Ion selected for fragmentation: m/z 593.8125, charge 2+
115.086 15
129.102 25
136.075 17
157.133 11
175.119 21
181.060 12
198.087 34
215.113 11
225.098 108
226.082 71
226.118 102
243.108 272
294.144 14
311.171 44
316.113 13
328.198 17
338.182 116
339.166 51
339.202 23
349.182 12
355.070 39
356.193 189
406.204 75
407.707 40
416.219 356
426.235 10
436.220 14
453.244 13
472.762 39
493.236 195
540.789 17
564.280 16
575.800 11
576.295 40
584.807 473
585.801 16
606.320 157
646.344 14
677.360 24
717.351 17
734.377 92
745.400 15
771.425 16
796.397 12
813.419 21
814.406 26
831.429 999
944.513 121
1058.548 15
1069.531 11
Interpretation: QNLPQLSGSSR [near certain, 99%]
PTMs: none | Chemical formula: C48H83N17O18 | Precursor mass error: +0.2 ppm | Bond coverage: 9 of 10 | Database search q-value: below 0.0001 | Protein: Transketolase (tkt, C0CUV7) | Protein positions: 521-531 | Precursor neutral mass: 1185.610 Da | Order not shown by the fragments: none
Identified fragments: 175.119 -> y1, 215.113 -> a2, 225.098 -> b2-H2O, 226.082 -> b2-NH3, 226.118 -> internal-PQ, 243.108 -> b2, 328.198 -> a3, 338.182 -> b3-H2O, 339.166 -> b3-NH3, 339.202 -> internal-LPQ, 349.182 -> y3, 356.193 -> b3, 406.204 -> y4, 407.707 -> y8-NH3++, 416.219 -> y8++, 426.235 -> internal-PQLS, 436.220 -> b4-NH3, 453.244 -> b4, 472.762 -> y9++, 493.236 -> y5, 564.280 -> b5-NH3, 584.807 -> prec-H2O++, 606.320 -> y6, 677.360 -> b6-NH3, 717.351 -> y7-NH3, 734.377 -> y7, 813.419 -> y8-H2O, 814.406 -> y8-NH3, 831.429 -> y8, 944.513 -> y9, 1058.548 -> y10

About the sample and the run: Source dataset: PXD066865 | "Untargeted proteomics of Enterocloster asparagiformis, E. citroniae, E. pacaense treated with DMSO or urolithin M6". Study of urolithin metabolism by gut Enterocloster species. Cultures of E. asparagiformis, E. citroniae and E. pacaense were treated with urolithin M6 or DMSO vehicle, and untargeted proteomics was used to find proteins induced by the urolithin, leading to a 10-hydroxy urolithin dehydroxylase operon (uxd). Recorded for this sample: material: cell lysate; treatment: vehicle (DMSO); time: 4 h. Proteolysis was carried out with trypsin. MS used: Orbitrap Fusion.